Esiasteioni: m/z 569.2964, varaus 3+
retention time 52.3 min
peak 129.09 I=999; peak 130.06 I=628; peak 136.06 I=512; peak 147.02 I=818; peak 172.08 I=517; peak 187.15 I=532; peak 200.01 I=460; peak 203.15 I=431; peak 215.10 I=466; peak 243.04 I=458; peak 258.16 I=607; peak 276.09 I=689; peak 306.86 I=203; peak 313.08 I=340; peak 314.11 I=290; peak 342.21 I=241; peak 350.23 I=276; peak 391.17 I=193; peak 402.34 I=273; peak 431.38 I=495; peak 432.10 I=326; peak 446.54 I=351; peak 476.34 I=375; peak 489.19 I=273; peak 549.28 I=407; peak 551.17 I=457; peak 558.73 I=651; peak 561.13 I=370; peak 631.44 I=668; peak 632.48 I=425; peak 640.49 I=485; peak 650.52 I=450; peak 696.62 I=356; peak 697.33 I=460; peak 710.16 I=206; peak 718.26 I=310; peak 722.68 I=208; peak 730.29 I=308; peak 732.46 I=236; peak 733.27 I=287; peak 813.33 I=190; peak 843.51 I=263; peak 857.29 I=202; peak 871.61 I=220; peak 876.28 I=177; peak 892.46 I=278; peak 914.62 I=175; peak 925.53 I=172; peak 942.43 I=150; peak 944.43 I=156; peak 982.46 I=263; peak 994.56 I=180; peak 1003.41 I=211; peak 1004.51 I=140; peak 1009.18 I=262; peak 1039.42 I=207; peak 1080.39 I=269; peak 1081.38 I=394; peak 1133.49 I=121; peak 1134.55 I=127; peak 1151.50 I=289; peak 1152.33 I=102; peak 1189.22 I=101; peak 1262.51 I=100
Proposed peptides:
  NGAALQAAYKDVLDEK: firm, 99%
Modified residues: none
Monoisotopic mass: 1704.8683 Da
Share of listed intensity explained: 34%
Cleavages seen: 11 of 15
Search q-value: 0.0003
Neutral mass: 1704.867 Da
Fragment matches:
* 129.09 = y1-H2O+
* 147.02 = y1+
* 276.09 = y2+
* 172.08 = b2+
* 136.06 = imm. Y
* 640.49 = y11++
* 215.10 = a3+
* 697.33 = b8+
* 243.04 = b3+
* 696.62 = y12++
* 718.26 = y6+
* 1151.50 = y10+
* 1080.39 = y9+
* 732.46 = y13++
* 391.17 = y3+
* 1134.55 = y10-NH3+
* 1133.49 = y10-H2O+
* 1152.33 = y10+ iso1

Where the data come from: organism=Xenopus laevis. Sample conditions: material: egg extract; extract: biotinylated H3.3 N-terminal tail peptide pull-down, streptavidin beads. The protease used was trypsin. Instrument: Orbitrap Fusion; fragmentation: HCD. The fragment scans are low resolution (about ±0.5 m/z).